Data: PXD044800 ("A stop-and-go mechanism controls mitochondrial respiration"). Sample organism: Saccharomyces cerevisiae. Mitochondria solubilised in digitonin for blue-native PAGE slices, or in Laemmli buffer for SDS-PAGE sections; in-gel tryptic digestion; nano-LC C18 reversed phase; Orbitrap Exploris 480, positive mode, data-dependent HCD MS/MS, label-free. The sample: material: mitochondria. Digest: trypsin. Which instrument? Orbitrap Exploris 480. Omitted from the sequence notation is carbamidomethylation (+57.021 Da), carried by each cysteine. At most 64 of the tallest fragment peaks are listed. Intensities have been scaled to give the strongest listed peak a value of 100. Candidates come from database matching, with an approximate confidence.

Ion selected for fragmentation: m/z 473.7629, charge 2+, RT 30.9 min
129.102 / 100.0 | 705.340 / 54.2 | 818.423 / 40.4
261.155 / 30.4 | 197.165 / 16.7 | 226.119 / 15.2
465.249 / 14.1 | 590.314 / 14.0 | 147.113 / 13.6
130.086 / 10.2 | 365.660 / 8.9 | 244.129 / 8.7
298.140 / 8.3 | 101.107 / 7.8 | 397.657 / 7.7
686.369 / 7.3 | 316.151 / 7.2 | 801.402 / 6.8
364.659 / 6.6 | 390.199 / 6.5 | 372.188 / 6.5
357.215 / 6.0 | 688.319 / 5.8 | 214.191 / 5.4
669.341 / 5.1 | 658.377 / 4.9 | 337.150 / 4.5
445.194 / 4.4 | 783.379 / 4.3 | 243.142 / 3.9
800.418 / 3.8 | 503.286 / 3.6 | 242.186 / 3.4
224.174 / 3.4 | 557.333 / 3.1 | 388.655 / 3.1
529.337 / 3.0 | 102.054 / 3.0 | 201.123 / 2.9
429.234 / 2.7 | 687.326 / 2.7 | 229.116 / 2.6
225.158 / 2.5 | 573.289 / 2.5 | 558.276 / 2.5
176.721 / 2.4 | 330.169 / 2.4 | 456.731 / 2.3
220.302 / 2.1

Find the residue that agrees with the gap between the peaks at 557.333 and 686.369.
The peaks are 129.036 apart, matching glutamate (E) with residue mass 129.043.

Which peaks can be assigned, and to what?
* 147.113 = y1
* 261.155 = y2
* 390.199 = y3
* 503.286 = y4
* 590.314 = y5
* 705.340 = y6
* 818.423 = y7
* 242.186 = b2
* 357.215 = b3
* 557.333 = b5
* 686.369 = b6
* 800.418 = b7
* 129.102 = y1-H2O
* 130.086 = y1-NH3
* 244.129 = y2-NH3
* 372.188 = y3-H2O
* 243.142 = y4-H2O 2+
* 573.289 = y5-NH3
* 687.326 = y6-H2O
* 688.319 = y6-NH3
* 801.402 = y7-NH3
* 224.174 = b2-H2O
* 225.158 = b2-NH3
* 669.341 = b6-NH3
* 783.379 = b7-NH3
* 101.107 = a1
* 214.191 = a2
* 529.337 = a5
* 658.377 = a6
* 465.249 = prec-NH3 2+
* 201.123 = int. SL
* 229.116 = int. ID
* 298.140 = int. IDS-H2O
* 316.151 = int. IDS
* 330.169 = int. SLE
* 429.234 = int. IDSL
* 445.194 = int. DSLE
* 102.054 = E immonium

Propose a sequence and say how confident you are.
- KIDSLENK (confidence 99%)

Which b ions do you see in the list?
b2, b3, b5, b6 and b7.